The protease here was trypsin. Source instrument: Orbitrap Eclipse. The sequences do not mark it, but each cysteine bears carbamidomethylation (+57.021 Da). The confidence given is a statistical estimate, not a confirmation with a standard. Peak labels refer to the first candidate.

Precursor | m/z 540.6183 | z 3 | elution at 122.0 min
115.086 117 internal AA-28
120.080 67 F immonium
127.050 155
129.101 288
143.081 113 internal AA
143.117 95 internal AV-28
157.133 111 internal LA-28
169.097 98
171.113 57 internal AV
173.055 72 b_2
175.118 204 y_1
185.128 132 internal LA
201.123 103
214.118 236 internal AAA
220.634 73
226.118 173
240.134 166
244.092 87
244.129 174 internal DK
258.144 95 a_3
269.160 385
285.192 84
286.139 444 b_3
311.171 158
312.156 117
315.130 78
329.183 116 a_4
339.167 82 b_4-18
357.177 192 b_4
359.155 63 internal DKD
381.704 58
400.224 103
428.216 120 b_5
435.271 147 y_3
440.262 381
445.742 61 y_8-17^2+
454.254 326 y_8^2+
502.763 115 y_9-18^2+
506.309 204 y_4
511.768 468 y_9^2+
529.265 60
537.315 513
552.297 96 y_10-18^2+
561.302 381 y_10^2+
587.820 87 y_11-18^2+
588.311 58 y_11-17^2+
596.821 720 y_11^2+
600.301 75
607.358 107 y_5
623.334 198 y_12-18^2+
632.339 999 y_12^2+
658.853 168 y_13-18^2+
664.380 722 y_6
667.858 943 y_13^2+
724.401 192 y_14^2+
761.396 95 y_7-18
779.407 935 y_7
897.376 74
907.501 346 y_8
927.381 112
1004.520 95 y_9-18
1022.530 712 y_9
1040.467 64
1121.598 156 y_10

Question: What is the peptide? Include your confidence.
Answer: GDLAAAVDKDGTAFLR
Confidence: 99%
Lower-ranked matches: none

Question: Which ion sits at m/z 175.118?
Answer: The peak at m/z 175.118 is y_1: the last residue (R), charge 1+.

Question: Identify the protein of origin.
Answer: Malate synthase G (glcB, P9WK17), residues 297 to 312.